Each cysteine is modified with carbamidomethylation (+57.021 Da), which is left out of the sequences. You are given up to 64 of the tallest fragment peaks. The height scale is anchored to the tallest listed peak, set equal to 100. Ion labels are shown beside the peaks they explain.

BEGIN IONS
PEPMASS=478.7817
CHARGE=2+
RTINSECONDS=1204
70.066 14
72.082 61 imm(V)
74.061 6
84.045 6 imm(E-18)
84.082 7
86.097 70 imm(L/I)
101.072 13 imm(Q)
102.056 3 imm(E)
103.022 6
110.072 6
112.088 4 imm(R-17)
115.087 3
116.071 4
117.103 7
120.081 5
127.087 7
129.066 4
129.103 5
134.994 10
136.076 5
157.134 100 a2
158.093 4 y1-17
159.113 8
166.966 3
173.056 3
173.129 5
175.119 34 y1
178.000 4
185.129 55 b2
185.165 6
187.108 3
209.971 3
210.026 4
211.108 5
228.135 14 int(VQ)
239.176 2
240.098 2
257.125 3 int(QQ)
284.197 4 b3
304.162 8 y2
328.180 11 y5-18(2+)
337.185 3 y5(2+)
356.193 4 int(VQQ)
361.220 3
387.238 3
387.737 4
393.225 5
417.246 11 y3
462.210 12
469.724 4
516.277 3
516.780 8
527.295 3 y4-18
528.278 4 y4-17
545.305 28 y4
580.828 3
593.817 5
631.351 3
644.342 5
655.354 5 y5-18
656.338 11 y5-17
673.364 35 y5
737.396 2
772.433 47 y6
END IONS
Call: AIVQQLER (99%)
Mods: none
Molecular formula: C41H73N13O13
Monoisotopic mass: 955.5451 Da
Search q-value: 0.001
Protein match: Histone deacetylase domain-containing protein (NITINOP_3275, A0A0S4KV17)
Residues: 30-37
Protein's organism: Candidatus Nitrospira

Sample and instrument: The sample was obtained from Candidatus Nitrospira inopinata. Protease for the digest: trypsin. Note that the data were acquired on Q Exactive HF with HCD fragmentation.